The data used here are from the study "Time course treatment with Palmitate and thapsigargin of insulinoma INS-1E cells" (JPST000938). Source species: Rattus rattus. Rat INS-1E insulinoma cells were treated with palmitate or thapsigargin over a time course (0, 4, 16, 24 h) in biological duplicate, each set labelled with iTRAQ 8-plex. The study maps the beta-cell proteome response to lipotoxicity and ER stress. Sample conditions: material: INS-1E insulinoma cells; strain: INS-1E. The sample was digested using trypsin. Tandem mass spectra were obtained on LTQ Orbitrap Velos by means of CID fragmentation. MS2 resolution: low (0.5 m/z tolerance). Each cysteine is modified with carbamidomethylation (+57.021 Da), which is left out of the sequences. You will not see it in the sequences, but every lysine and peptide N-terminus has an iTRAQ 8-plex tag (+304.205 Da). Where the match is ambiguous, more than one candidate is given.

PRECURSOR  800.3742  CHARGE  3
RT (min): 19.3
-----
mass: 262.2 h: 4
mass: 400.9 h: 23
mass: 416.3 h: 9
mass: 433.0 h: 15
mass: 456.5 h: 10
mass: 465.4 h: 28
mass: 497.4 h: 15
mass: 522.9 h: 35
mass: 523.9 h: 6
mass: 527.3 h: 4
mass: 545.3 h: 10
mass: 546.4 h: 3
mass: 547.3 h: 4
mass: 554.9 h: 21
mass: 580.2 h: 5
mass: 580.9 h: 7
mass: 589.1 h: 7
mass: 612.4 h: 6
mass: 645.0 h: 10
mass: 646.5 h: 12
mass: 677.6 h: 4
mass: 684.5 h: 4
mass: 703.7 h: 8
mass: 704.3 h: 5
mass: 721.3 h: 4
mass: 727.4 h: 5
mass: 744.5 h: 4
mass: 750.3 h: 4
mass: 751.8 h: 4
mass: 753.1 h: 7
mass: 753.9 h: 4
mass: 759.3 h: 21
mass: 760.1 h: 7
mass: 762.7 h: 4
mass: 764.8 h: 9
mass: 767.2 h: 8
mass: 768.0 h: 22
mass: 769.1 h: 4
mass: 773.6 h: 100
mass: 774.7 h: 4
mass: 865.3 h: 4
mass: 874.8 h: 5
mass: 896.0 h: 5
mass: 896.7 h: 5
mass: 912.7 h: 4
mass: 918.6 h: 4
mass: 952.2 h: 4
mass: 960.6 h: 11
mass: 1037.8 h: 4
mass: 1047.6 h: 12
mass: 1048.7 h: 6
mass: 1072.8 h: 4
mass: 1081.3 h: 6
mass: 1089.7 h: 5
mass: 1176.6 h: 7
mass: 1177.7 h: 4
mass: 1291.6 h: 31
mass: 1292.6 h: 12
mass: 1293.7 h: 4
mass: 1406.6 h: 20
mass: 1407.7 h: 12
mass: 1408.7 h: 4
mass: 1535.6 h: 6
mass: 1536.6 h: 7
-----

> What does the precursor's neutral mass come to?
2398.101 Da; that is (m/z − 1.00728) times 3.

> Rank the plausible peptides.
QRNTNEEDDEVREAM(ox)SR
Match confidence: near certain
Also possible: none

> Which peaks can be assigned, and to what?
262.2 (y2), 433.0 (y7^2 or b1), 497.4 (y8^2), 554.9 (y9^2), 612.4 (y10^2), 646.5 (b8^2), 703.7 (b9^2 or b3), 759.3 (b10-18^2), 896.0 (b12^2), 918.6 (b5), 960.6 (b13^2), 1047.6 (b6), 1048.7 (b6 13C), 1176.6 (b7), 1177.7 (b7 13C), 1291.6 (b8), 1292.6 (b8 13C), 1406.6 (b9), 1407.7 (b9 13C), 1535.6 (b10), 1536.6 (b10 13C)